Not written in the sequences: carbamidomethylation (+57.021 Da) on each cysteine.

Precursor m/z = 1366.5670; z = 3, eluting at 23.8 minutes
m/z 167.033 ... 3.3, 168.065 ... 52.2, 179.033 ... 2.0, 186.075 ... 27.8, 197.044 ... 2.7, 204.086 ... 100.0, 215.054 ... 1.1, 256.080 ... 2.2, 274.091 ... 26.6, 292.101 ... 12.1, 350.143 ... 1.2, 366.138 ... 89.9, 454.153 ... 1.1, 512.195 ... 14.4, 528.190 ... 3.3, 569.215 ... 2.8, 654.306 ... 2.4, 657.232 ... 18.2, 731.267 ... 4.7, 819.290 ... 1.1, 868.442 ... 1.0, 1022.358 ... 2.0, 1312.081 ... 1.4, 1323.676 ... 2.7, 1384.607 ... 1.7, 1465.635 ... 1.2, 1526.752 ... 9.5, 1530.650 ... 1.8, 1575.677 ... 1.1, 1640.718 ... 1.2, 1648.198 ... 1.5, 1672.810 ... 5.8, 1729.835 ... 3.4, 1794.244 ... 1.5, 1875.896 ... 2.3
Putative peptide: IVNETLYENTK plus an N-glycan near 2774 Da; its composition is open
Match probability: 90%
Measured neutral mass: 4096.679 Da
Peak identities: {"168.065": "HexNAc-2H2O oxonium", "186.075": "HexNAc-H2O oxonium", "204.086": "HexNAc oxonium", "274.091": "NeuAc-H2O oxonium", "292.101": "NeuAc oxonium", "366.138": "HexHexNAc oxonium", "512.195": "HexHexNAcFuc oxonium", "528.190": "Hex2HexNAc oxonium", "654.306": "y5", "657.232": "HexHexNAcNeuAc oxonium", "868.442": "y7", "1323.676": "Y0", "1526.752": "Y1", "1672.810": "Y1+Fuc", "1729.835": "Y2", "1875.896": "Y2+Fuc"}

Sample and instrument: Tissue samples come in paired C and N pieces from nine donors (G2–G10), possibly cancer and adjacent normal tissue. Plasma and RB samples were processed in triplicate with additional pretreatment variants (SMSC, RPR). Enzyme used for proteolysis: trypsin. The fragmentation method was HCD.